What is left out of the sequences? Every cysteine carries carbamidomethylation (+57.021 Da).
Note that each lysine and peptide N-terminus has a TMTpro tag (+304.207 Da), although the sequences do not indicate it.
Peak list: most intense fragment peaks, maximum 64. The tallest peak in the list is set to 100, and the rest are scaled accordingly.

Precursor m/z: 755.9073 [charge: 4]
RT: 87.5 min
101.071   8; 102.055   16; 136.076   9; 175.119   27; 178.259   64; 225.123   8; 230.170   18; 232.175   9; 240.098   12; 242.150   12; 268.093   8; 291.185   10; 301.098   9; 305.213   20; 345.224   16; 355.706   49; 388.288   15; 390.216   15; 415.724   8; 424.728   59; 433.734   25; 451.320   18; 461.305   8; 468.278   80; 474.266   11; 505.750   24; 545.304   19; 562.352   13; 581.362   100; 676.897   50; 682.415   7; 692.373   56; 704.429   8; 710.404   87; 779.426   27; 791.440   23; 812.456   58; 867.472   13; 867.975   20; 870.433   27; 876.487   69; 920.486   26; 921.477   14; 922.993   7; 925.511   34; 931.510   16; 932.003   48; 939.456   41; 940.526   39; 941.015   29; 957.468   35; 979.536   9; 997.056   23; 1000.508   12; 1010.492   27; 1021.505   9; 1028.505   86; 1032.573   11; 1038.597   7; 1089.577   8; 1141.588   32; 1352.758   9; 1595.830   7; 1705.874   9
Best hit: YLECSALQQDGVKEVFAEAVR
Reliability: 0.99
Mods: only the fixed ones
Monoisotopic mass: 3019.5934 Da
Share of listed intensity explained: 66%
Bond coverage: 17 of 20
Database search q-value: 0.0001
Species: Mus musculus
Precursor neutral mass: 3019.600 Da
Residues the ladder does not order: D10-V12, A19-V20
Fragment matches: 101.071 is immonium Q, 102.055 is immonium E, 136.076 is immonium Y, 175.119 is y1, 242.150 is int. LQ, 305.213 is intact tag, 345.224 is y3, 468.278 is b1, 474.266 is y4, 545.304 is y5, 562.352 is int. KE, 581.362 is b2, 676.897 is y9^2, 682.415 is a3, 692.373 is y6, 704.429 is int. DGVK, 710.404 is b3, 791.440 is y7, 812.456 is y12^2, 867.472 is y13-H2O^2, 867.975 is y13-NH3^2, 870.433 is b4, 876.487 is y13^2, 920.486 is y8, 931.510 is y14-H2O^2, 932.003 is y14-NH3^2, 939.456 is b5-H2O, 957.468 is b5, 997.056 is y15^2, 1000.508 is a6, 1010.492 is b6-H2O, 1028.505 is b6, 1032.573 is y16^2, 1141.588 is b7

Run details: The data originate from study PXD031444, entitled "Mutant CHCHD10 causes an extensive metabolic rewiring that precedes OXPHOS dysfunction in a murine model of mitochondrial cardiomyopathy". Organism of origin: Mus musculus. Sample conditions: material: heart. The protease here was trypsin. Precursors were fragmented using HCD; instrument: Orbitrap Fusion Lumos.